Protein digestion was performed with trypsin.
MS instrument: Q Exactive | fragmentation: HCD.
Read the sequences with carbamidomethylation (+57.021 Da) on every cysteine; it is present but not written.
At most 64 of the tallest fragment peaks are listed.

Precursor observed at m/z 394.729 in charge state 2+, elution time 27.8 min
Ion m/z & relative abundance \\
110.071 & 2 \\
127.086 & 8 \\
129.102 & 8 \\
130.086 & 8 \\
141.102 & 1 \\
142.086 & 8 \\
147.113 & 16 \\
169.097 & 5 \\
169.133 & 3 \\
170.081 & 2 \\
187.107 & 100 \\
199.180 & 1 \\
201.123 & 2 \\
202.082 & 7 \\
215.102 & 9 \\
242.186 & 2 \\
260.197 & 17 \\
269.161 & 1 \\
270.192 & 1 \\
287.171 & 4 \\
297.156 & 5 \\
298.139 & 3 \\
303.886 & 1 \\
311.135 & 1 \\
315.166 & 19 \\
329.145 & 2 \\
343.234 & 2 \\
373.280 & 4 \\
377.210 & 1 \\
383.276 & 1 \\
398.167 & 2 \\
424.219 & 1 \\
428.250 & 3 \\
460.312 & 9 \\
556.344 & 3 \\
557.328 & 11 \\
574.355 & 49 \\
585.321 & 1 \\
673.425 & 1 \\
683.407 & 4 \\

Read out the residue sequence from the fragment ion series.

Converting the precursor at m/z 394.729 (2+) to neutral mass gives 787.443 Da.

y series, read from the C-terminus, starting from water plus a proton (19.018):
y1 147.113: +128.095 = K
y2 260.197: +113.084 = L/I
y3 373.280: +113.083 = L/I
y4 460.312: +87.032 = S
y5 574.355: +114.043 = N
y6 673.425: +99.070 = V
Intact peptide (MH+) less the final y ion: 115.03 = D

From a start of one proton (1.007), the b ions read from the N-terminal end:
b2 215.102: +214.095 = possibly D + V (order not shown)
b3 329.145: +114.043 = N

The peptide DVNSLLK is the match, with a theoretical mass of 787.444 Da. Note that the steps do not separate L from I.

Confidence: confident
What each peak is:
187.107: a2
574.355: y5
315.166: int(NSL)
260.197: y2
147.113: y1
557.328: y5-NH3
215.102: b2
460.312: y4
129.102: y1-H2O
130.086: y1-NH3
202.082: int(NS)
297.156: int(NSL-H2O)
373.280: y3
428.250: int(NSLL)
556.344: y5-H2O
242.186: y2-H2O
398.167: b4-H2O
201.123: int(SL)
329.145: b3
311.135: b3-H2O
673.425: y6